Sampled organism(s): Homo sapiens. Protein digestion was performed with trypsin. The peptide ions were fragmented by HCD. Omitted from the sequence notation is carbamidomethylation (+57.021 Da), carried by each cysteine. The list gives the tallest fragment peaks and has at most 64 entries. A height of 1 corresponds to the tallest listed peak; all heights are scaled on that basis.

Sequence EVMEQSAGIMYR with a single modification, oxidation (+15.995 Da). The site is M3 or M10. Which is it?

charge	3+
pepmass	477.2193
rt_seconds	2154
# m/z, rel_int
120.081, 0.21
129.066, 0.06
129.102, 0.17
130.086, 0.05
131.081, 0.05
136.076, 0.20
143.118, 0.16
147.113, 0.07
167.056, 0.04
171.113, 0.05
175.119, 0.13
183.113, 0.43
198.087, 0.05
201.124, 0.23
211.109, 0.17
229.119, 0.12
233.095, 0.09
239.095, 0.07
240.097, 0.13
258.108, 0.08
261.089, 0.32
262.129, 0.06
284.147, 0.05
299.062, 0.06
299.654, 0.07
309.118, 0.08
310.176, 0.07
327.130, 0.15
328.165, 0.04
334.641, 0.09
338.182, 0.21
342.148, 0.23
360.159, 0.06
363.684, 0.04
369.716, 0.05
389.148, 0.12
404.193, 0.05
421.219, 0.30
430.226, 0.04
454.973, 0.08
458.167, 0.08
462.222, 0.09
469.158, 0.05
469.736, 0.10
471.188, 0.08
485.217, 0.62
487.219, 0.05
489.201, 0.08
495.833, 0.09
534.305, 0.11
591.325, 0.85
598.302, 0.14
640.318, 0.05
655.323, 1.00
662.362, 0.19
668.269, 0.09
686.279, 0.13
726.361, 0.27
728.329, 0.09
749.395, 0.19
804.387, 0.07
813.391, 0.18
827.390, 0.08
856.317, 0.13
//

Localization to M10 is in line with y3 at 485.217, y5 at 655.323 and y6 at 726.361; localization to M3 is not. The modified site is M10, giving EVMEQSAGIM[+15.9949]YR.

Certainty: 99%
Marked peaks: {"y1": 175.119, "y2": 338.182, "y3": 485.217, "y4": 598.302, "y4²⁺": 299.654, "y5": 655.323, "y5²⁺": 328.165, "y6": 726.361, "y6²⁺": 363.684, "y7": 813.391, "b2": 229.119, "b3": 360.159, "b4": 489.201, "y3-CH4SO": 421.219, "y4-CH4SO": 534.305, "y5-CH4SO": 591.325, "y6-CH4SO": 662.362, "y7-CH4SO": 749.395, "y8-H2O²⁺": 462.222, "b2-H2O": 211.109, "b3-H2O": 342.148, "b4-H2O": 471.188, "b6-H2O": 686.279, "a2": 201.124, "int AG": 129.066, "int GI-CO": 143.118, "int GI": 171.113, "int ME-CO": 233.095, "int EQ-H2O": 240.097, "int EQ": 258.108, "int ME": 261.089, "int MEQ": 389.148, "imm. Y": 136.076}